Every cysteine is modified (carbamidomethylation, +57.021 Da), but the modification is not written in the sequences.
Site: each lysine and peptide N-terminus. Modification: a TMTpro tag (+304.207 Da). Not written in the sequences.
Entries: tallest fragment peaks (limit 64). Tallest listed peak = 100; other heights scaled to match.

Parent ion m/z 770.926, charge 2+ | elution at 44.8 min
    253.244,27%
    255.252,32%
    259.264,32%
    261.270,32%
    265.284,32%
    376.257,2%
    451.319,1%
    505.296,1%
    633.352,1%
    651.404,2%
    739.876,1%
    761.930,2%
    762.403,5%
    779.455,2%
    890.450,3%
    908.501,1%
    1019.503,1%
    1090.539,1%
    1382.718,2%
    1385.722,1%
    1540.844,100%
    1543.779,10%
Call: AEQEQEAK (90%)
Mods: only the fixed ones | Intensity explained: 42% | Bonds covered: 7 of 7 | From protein: Ran-binding protein 3 (Ranbp3, A0A8C2MWX0) | Protein positions: 506-513 | Protein's organism: Cricetulus griseus | Residues whose order the peaks leave open: none
What each peak is:
1540.844 → p
762.403 → b4
890.450 → b5
651.404 → y3
761.930 → p-H2O++
779.455 → y4
376.257 → b1
451.319 → y1
1019.503 → b6
505.296 → b2
908.501 → y5
1090.539 → b7
633.352 → b3

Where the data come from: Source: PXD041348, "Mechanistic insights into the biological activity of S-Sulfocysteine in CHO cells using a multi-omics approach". The origin of the sample is Cricetulus griseus. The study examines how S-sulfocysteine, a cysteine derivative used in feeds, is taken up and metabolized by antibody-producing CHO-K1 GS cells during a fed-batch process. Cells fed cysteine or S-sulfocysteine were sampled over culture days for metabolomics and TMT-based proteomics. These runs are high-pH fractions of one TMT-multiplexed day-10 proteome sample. Cell pellets lysed in RIPA, reduced/alkylated, on-bead trypsin digestion (KingFisher), TMTpro 16plex labeling, mixed, high-pH reversed-phase fractionation; nanoLC on Aurora C18 column with timsTOF Pro in DDA-PASEF positive mode. Recorded for this sample: run type: fraction series; strain: CHO-K1 GS; material: cells; extract: tryptic peptides, high pH reversed-phase fraction; fraction: fraction 1. For digestion, trypsin was used. The measurements were made on timsTOF Pro.